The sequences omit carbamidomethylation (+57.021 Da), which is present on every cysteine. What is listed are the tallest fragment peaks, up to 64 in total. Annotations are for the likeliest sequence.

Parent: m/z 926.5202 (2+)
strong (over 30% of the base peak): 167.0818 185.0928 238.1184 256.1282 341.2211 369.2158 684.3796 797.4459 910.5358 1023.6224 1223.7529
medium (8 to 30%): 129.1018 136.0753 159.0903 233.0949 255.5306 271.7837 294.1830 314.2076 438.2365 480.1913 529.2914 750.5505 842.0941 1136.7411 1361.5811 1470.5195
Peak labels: 1023.6224 y9; 256.1282 internal PSA; 238.1184 internal PSA-H2O; 910.5358 y8; 684.3796 y6; 1223.7529 y11; 797.4459 y7; 341.2211 internal LGVA; 369.2158 internal PSAL; 136.0753 imm Y; 314.2076 internal LSI; 233.0949 a2; 129.1018 y1-H2O; 294.1830 y2
Top hit: EMPSALSILLLGVAYFK
Conf.: 90%
Alternatives: none found
Precursor error: +2.3 ppm
Explained intensity: 61%
Bonds covered: 6 of 16
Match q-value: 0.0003
Source protein: Alpha-2 antiplasmin (Serpinf1, Q68G45)
Taxon: Rattus norvegicus
Neutral mass: 1851.026 Da
Stretches of unproven order: E1-L6, S7-I8, G12-Y15, F16-K17

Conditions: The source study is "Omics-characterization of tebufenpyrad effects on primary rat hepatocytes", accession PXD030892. The sample was prepared from Rattus norvegicus. Experimental condition: treatment: vehicle (DMSO); dose: 0 µM (1% DMSO); time: 24 h. Protease used: trypsin. Spectra were acquired on Q Exactive.